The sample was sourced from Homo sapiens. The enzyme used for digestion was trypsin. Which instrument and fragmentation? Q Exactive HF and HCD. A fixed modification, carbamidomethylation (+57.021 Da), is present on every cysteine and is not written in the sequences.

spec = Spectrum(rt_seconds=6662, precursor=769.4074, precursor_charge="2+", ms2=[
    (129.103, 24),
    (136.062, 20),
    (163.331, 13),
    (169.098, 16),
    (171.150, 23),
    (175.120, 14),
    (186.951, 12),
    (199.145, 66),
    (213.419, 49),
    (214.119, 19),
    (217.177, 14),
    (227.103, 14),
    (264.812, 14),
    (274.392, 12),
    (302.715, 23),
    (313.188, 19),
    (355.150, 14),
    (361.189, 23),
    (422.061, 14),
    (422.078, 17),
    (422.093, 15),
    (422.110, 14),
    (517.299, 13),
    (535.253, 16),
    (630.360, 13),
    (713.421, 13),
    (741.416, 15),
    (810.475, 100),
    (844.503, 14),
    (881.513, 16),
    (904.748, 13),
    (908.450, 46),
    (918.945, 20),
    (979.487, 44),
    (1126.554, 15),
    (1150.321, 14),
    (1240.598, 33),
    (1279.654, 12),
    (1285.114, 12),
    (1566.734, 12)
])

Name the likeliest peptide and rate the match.
VVVNFAPT(ph)IQEIK - confident, 99%

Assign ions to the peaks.
y4 at 517.299; y7 at 908.450; y8 at 979.487; y9 at 1126.554; y10 at 1240.598; b2 at 199.145; b6 at 630.360; y1-H2O at 129.103; y6-H3PO4 at 713.421; y7-H3PO4 at 810.475; y8-H3PO4 at 881.513; a2 at 171.150; int AP at 169.098; int VN at 214.119; int VVN at 313.188; int VNF at 361.189

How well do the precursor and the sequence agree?
Since the calculated m/z is 769.4049, the error works out to +3.2 ppm.

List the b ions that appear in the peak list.
b2 and b6.